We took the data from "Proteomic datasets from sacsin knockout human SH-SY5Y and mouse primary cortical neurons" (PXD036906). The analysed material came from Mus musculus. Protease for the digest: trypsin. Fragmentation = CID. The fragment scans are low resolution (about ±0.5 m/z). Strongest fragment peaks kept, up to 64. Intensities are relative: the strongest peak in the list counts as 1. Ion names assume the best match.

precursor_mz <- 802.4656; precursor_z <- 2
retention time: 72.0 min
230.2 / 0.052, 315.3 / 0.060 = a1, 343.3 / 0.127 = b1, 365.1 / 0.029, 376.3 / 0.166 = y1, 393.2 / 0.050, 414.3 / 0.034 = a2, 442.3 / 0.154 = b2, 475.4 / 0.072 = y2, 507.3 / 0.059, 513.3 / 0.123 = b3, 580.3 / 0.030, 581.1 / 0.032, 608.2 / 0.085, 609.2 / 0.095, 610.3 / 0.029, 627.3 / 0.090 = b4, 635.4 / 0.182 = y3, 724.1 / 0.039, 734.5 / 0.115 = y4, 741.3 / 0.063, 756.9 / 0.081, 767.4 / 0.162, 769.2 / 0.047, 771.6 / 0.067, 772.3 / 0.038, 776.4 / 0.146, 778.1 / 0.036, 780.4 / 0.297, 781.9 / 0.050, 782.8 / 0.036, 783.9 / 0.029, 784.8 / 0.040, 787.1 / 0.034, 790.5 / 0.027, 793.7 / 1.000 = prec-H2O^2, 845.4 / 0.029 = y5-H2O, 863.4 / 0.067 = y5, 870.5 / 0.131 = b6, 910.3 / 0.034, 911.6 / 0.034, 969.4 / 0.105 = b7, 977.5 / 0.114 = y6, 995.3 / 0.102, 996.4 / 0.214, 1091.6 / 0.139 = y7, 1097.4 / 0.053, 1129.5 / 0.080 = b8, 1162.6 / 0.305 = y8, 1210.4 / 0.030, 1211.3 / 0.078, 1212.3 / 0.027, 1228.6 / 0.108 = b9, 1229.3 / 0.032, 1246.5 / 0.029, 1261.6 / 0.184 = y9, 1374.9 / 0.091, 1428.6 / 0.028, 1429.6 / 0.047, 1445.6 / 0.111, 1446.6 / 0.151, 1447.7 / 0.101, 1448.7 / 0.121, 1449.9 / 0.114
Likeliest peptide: (tmt)-LVANNEVC(cam)VK(tmt)
How sure: 99%
Theoretical neutral mass: 1602.9169 Da; Share of listed intensity explained: 53%; Cleavages seen: 9 of 9; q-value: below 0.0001; From protein: Kelch-like protein 11 (Klhl11, Q8CE33); Position in protein: 312-321; Measured neutral mass: 1602.917 Da